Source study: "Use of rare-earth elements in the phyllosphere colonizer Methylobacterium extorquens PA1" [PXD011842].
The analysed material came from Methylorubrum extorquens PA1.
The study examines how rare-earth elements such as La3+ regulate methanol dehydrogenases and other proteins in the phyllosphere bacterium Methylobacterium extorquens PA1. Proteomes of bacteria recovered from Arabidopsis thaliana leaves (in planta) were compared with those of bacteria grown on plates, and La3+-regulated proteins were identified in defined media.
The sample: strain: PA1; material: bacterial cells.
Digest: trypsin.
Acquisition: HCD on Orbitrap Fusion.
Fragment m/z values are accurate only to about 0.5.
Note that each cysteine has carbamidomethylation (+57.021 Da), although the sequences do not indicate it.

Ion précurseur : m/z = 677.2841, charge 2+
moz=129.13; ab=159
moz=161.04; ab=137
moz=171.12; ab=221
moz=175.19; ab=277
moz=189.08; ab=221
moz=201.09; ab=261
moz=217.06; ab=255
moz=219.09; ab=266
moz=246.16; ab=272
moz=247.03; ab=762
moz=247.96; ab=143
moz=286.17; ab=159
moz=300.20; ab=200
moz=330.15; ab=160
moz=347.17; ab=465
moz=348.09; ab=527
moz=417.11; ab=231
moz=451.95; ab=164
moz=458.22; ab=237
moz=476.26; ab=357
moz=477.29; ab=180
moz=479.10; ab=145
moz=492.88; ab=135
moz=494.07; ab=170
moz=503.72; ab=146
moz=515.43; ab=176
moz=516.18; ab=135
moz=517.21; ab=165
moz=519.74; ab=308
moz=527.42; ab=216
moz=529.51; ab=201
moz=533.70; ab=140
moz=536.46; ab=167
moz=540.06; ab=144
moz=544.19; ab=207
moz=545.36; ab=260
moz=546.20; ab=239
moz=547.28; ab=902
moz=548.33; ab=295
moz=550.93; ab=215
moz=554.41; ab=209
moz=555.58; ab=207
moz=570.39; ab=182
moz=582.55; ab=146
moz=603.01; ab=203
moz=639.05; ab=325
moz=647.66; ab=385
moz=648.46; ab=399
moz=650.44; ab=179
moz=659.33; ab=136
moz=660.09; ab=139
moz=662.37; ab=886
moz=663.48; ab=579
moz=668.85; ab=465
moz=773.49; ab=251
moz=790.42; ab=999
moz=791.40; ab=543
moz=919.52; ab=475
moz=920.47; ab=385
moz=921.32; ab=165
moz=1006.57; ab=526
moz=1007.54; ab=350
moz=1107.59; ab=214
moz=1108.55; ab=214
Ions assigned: y1 +R 175.19, y2 +A 246.16, y3 +T 347.17, y4 +E 476.26, y5 +A 547.28, y6 +D 662.37, y7 +Q 790.42, y8 +E 919.52, y9 +S 1006.57, y9++ 503.72, y10 +T 1107.59, y10++ 554.41, b2 +MD 247.03, b3 +T 348.09, y4-H2O 458.22, b3-H2O 330.15, b4-H2O 417.11, a2 219.09, y5 13C 548.33, y7 13C 791.40, y9 13C 1007.54
Matches:
* MDTSEQDAETAR - 99%
Modifications: none
Monoisotopic mass: 1352.5514 Da
Matched intensity: 49%
Bonds covered: 10 of 11
Protein's organism: Methylorubrum extorquens
Measured neutral mass: 1352.554 Da
Residues whose order the peaks leave open: M1-D2